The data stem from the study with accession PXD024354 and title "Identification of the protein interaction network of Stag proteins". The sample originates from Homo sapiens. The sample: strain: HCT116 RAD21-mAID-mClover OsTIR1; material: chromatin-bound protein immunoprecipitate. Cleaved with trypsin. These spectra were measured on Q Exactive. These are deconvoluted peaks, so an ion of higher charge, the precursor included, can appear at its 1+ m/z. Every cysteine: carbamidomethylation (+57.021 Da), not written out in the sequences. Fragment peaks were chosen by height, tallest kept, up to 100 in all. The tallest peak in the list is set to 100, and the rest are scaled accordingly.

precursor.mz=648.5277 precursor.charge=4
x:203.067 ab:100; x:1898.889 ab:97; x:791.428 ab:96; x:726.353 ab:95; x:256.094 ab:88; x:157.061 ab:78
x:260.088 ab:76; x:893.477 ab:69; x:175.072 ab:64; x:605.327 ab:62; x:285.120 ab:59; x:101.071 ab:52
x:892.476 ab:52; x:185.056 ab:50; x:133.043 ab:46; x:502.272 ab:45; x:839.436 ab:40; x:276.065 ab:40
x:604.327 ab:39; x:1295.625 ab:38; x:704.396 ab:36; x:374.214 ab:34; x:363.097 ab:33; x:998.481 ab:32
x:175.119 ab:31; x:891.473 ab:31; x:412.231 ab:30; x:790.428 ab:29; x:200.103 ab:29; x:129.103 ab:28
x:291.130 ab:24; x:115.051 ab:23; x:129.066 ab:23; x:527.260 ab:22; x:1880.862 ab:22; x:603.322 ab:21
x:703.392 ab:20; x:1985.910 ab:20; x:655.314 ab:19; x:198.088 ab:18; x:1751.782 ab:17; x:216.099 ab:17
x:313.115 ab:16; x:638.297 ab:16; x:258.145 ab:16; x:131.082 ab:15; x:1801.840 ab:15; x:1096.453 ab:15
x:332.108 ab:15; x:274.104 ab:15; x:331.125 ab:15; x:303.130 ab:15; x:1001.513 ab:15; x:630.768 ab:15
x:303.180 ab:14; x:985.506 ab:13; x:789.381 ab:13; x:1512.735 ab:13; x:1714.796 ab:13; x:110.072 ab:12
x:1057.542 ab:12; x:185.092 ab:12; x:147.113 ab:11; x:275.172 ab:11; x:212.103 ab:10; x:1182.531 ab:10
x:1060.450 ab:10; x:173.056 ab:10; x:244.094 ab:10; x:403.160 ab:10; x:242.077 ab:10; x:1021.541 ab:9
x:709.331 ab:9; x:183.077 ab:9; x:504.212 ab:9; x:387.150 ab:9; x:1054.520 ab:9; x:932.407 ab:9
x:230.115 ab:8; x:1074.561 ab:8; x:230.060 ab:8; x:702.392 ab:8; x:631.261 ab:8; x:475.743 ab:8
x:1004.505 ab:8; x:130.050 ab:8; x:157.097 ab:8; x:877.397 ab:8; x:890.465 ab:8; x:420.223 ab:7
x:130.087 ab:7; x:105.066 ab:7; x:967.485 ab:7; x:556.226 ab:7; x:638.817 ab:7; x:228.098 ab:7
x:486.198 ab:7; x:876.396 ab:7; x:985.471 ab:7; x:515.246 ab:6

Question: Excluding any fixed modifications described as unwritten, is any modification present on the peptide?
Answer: No modification to report.

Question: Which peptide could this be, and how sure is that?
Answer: SDGACDSPSSDKENSSQIAQDHQK, secure, 99%

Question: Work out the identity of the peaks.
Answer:
m/z 147.11: y1 +K
m/z 275.17: y2 +Q
m/z 412.23: y3 +H
m/z 527.26: y4 +D
m/z 655.31: y5 +Q
m/z 726.35: y6 +A
m/z 839.44: y7 +I
m/z 420.22: y7++
m/z 967.49: y8 +Q
m/z 1054.52: y9 +S
m/z 1512.74: y13
m/z 1714.80: y15 +SD
m/z 1801.84: y16 +S
m/z 1898.89: y17 +P
m/z 1985.91: y18 +S
m/z 203.07: b2 +SD
m/z 260.09: b3 +G
m/z 331.13: b4 +A
m/z 129.10: y1-H2O
m/z 130.09: y1-NH3
m/z 258.15: y2-NH3
m/z 638.30: y5-NH3
m/z 709.33: y6-NH3
m/z 475.74: y8-NH3++
m/z 1880.86: y17-H2O
m/z 185.06: b2-H2O
m/z 242.08: b3-H2O
m/z 313.12: b4-H2O
m/z 175.07: a2
m/z 303.13: a4
m/z 244.09: DGA internal
m/z 363.10: CDS internal
m/z 387.15: DSPS internal
m/z 515.25: PSSDK internal
m/z 101.07: imm Q
m/z 110.07: imm H
m/z 133.04: imm C(cam)

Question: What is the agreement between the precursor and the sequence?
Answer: We calculate m/z 648.5282, so the error is -0.8 ppm.

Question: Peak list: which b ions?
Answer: b2, b3 and b4.

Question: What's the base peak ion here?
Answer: m/z 203.067 is due to b2, that is, the first 2 residues (SD), charge 1+.

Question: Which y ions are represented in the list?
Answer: y1, y2, y3, y4, y5, y6, y7, y8, y9, y13, y15, y16, y17 and y18.